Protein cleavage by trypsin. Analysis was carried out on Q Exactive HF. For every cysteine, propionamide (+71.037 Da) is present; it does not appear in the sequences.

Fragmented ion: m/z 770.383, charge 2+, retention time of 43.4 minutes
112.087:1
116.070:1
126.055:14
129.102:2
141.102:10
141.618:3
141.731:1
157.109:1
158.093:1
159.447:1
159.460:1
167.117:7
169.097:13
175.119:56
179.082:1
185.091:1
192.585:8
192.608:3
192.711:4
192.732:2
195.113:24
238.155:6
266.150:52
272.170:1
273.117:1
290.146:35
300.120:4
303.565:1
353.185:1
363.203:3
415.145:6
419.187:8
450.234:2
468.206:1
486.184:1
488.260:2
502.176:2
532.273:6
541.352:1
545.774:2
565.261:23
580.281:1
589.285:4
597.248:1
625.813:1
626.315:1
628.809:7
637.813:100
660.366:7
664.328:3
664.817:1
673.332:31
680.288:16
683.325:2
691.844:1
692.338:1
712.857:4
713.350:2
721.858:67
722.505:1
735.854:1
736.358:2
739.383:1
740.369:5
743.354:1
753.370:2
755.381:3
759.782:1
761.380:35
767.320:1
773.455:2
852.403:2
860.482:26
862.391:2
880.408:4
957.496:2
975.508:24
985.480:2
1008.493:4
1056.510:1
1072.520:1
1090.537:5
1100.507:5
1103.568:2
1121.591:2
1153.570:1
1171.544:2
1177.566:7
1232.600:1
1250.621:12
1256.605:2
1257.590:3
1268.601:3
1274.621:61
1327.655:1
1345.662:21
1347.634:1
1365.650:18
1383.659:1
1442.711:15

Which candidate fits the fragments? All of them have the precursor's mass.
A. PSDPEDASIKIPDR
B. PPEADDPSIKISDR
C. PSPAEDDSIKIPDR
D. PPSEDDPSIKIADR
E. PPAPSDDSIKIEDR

E.

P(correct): 99%
Assignments: y1 = 175.119, y2 = 290.146, y3 = 419.187, y4 = 532.273, y5 = 660.366, y6 = 773.455, y7 = 860.482, y8 = 975.508, y8^2+ = 488.260, y9 = 1090.537, y9^2+ = 545.774, y10 = 1177.566, y10^2+ = 589.285, y11 = 1274.621, y11^2+ = 637.813, y12 = 1345.662, y12^2+ = 673.332, y13 = 1442.711, y13^2+ = 721.858, b2 = 195.113, b3 = 266.150, b4 = 363.203, b5 = 450.234, b6 = 565.261, b7 = 680.288, b8 = 767.320, b9 = 880.408, b10 = 1008.493, b11 = 1121.591, b12 = 1250.621, b12^2+ = 625.813, b13 = 1365.650, b13^2+ = 683.325, y1-H2O = 157.109, y1-NH3 = 158.093, y2-NH3 = 273.117, y8-H2O = 957.496, y9-H2O = 1072.520, y10-H2O^2+ = 580.281, y11-H2O = 1256.605, y11-NH3 = 1257.590, y11-H2O^2+ = 628.809, y12-H2O = 1327.655, y12-H2O^2+ = 664.328, y12-NH3^2+ = 664.817, y13-H2O^2+ = 712.857, y13-NH3^2+ = 713.350, b9-H2O = 862.391, b11-H2O = 1103.568, b13-H2O = 1347.634, a2 = 167.117, a3 = 238.155, a9 = 852.403, precursor-H2O^2+ = 761.380, PA-CO internal = 141.102, PA internal = 169.097, PS internal = 185.091, PSD internal = 300.120, PSDD internal = 415.145, PAPSD internal = 468.206, PSDDS internal = 502.176, imm. R-NH3 = 112.087, b12^2+ M+1 = 626.315